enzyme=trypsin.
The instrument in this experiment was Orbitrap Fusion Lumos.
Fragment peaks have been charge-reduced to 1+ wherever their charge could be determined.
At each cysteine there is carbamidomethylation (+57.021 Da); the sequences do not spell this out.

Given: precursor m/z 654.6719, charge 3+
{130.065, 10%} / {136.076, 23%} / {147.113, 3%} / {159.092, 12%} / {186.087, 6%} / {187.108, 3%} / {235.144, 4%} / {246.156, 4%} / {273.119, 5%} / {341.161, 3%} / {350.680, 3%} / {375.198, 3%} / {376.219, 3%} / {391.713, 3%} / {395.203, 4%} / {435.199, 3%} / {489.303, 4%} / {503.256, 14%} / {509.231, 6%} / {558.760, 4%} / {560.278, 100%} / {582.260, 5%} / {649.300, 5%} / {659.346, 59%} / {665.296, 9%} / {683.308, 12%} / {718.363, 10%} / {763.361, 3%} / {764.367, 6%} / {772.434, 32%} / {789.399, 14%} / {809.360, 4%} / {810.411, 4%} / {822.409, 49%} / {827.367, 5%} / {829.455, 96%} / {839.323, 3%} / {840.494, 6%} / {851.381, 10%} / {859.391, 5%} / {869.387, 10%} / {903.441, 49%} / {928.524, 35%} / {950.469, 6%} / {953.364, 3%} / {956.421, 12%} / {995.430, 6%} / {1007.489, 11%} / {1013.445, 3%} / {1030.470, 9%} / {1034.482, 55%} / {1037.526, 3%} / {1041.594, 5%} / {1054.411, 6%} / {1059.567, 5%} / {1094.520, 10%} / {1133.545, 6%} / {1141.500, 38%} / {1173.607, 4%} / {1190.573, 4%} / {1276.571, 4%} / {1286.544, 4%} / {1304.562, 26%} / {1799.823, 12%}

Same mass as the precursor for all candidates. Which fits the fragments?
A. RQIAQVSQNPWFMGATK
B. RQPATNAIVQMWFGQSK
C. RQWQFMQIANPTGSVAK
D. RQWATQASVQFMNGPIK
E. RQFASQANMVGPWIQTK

E fits best. b and y ions matched: 5 for A, 2 for B, 2 for C, 3 for D and 15 for E.

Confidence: 0.99
Peaks accounted for: 829.455 y7 | 1034.482 b9 | 903.441 b8 | 928.524 y8 | 772.434 y6 | 789.399 b7 | 159.092 imm(W) | 718.363 b6 | 1133.545 b10 | 509.231 b9-NH3^2+ | 1059.567 y9 | 395.203 b7^2+ | 1190.573 b11 | 558.760 b10-NH3^2+ | 1173.607 y10 | 489.303 y4 | 376.219 y3 | 147.113 y1 | 350.680 b6-H2O^2+ | 341.161 int. GPW